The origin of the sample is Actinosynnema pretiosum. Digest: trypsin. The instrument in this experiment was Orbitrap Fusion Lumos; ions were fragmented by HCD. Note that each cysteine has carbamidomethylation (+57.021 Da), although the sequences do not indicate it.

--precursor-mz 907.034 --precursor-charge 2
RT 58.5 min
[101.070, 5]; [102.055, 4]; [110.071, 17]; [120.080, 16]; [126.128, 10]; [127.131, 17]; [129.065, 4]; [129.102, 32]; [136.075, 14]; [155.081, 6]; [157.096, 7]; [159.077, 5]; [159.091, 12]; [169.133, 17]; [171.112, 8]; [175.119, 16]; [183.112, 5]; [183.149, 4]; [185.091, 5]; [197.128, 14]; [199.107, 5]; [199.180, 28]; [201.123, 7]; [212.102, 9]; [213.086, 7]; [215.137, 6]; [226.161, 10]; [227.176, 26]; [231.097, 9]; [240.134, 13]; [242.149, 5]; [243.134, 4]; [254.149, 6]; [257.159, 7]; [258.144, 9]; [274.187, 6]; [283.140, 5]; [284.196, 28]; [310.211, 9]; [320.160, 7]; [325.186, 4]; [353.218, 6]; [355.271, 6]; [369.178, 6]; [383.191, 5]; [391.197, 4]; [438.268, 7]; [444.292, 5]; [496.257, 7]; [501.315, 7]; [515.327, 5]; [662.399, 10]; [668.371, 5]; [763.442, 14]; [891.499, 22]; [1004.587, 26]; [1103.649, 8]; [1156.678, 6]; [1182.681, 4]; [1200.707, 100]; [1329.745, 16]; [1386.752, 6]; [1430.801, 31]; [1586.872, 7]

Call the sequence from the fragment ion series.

The neutral mass is 1812.053 Da for the 2+ precursor at m/z 907.034.

y series, C-terminal residue first, counted from water plus a proton (19.018):
y1 175.119: +156.101 = R
y2 274.187: +99.068 = V
y4 444.292: +170.105 = a gap consistent with A + V, or G + L/I
y5 515.327: +71.035 = A
y6 662.399: +147.072 = F
y7 763.442: +101.043 = T
y8 891.499: +128.057 = Q
y9 1004.587: +113.088 = L/I
y10 1103.649: +99.062 = V
y11 1200.707: +97.058 = P
y12 1329.745: +129.038 = E
y13 1430.801: +101.056 = T
y15 1586.872: +156.071 = a gap consistent with G + V
From the last y ion up to MH+: 226.19 = an unassigned stretch

b fragments, read from the N-terminus, starting with one proton (1.007):
b2 227.176: +226.169 = a mass that would fit L/I + L/I
b3 284.196: +57.020 = G

Joining the ladders at b 284.196 and y 1430.801: 99.07 = V

Combined: (226.169 Da)GVTEPVLQTFA(170.105 Da)VR. These steps give only the mass of each gap. Mass does not tell L from I, so L stands for either.

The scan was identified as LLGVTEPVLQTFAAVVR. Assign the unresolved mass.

Gap 226.169 -> LL (226.168)
Gap 170.105 -> AV (170.106)
The peptide's calculated mass is 1812.051 Da.

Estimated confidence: near certain
Fragment ions:
- 101.07: imm Q
- 102.06: imm E
- 120.08: imm F
- 129.10: int. GV-28
- 157.10: int. GV
- 169.13: int. PV-28
- 171.11: int. LG
- 175.12: y1
- 183.11: int. VT-18
- 197.13: int. PV
- 199.18: a2
- 201.12: int. VT
- 213.09: int. TE-18
- 227.18: b2
- 231.10: int. TE
- 240.13: int. GVT-18
- 242.15: int. LQ
- 257.16: y2-17
- 258.14: int. GVT
- 274.19: y2
- 284.20: b3
- 310.21: int. PVL
- 320.16: int. TFA
- 391.20: int. TFAA
- 438.27: int. PVLQ
- 444.29: y4
- 515.33: y5
- 662.40: y6
- 763.44: y7
- 891.50: y8
- 1004.59: y9
- 1103.65: y10
- 1182.68: y11-18
- 1200.71: y11
- 1329.75: y12
- 1430.80: y13
- 1586.87: y15